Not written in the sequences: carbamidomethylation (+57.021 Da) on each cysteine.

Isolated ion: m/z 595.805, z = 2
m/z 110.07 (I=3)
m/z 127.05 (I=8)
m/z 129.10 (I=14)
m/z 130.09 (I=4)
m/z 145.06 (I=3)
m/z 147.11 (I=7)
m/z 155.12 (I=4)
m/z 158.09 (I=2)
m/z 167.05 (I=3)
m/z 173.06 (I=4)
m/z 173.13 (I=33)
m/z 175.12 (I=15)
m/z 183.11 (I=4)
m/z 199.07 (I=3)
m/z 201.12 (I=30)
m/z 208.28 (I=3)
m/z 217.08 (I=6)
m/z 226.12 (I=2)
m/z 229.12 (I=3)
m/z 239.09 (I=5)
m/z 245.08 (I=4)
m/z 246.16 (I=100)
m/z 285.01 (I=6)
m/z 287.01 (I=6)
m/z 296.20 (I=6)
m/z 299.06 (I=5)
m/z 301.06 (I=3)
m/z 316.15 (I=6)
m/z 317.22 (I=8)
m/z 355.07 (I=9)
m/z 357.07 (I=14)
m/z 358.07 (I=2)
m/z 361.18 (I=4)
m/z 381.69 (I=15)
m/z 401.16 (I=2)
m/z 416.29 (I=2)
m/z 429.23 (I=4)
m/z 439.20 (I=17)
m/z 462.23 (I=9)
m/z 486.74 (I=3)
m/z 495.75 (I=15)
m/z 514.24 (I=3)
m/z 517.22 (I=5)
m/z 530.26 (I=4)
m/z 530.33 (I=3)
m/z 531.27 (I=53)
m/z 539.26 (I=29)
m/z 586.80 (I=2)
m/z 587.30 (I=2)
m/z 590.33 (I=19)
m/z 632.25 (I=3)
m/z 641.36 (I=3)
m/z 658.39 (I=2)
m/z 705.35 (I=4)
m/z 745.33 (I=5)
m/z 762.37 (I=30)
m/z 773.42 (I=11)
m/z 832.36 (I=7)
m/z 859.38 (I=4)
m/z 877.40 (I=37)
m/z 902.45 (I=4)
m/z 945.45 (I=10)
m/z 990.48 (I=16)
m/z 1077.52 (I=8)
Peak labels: {"y1": 175.12, "y2": 246.16, "y3": 361.18, "y4": 462.23, "y5": 590.33, "y6": 705.35, "y7": 762.37, "y7++": 381.69, "y8": 877.40, "y8++": 439.20, "y9": 990.48, "y9++": 495.75, "y10": 1077.52, "y10++": 539.26, "b2": 201.12, "b4": 429.23, "b9": 945.45, "y1-NH3": 158.09, "y8-H2O": 859.38, "y9-H2O++": 486.74, "y10-H2O++": 530.26, "b2-H2O": 183.11, "b3-H2O": 296.20, "a2": 173.13, "p-H2O++": 586.80, "DG-CO internal": 145.06, "DG internal": 173.06, "TD-H2O internal": 199.07, "TD internal": 217.08, "LD internal": 229.12, "SLD internal": 316.15, "LDGD internal": 401.16, "p-H2O++ iso1": 587.30}
ID: LSLDGDKTDAR
Assignment confidence: secure, 99%
Other candidates: -
Mods: none; Formula: C48H83N15O20; Share of listed intensity explained: 68%; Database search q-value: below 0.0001; Residues the ladder does not order: none

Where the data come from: The proteins were cleaved with trypsin. The instrument was Q Exactive, and the fragmentation method was HCD.